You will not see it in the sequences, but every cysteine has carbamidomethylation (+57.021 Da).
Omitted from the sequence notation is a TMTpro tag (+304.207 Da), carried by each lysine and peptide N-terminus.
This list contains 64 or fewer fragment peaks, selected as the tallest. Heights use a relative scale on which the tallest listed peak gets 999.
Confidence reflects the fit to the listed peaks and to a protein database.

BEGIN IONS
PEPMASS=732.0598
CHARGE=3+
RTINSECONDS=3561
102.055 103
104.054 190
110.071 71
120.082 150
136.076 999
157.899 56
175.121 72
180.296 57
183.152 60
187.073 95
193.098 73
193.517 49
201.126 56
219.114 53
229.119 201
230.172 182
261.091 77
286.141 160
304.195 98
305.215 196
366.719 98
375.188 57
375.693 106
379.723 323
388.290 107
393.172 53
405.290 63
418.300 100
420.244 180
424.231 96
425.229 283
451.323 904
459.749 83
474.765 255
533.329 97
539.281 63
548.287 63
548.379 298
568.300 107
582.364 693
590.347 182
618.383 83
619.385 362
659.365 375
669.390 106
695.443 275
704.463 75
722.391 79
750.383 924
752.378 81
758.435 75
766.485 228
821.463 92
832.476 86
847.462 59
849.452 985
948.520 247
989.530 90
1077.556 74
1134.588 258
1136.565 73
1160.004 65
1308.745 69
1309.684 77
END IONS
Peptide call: DLGCVVEGYMALMK
Certainty: confident
Alternatives: -
Formula: C84[13C]14H162N18[15N]4O27S3
Calculated monoisotopic mass: 2193.1493 Da
Backbone bonds with an ion: 12 of 13
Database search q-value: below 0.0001
Neutral mass: 2193.158 Da
Assignments:
451.323 → y1
582.364 → y2
695.443 → y3
766.485 → y4
420.244 → b1
533.329 → b2
590.347 → b3
750.383 → b4
849.452 → b5
948.520 → b6
1077.556 → b7
1134.588 → b8
722.391 → a4
187.073 → int EG
201.126 → int VE-CO
229.119 → int VE
286.141 → int VEG
102.055 → imm E
104.054 → imm M
136.076 → imm Y
305.215 → cleaved tag

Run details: This sample is of Mus musculus origin. The sample: material: medial prefrontal cortex. The sample was digested using trypsin. Instrument of acquisition: Orbitrap Fusion Lumos.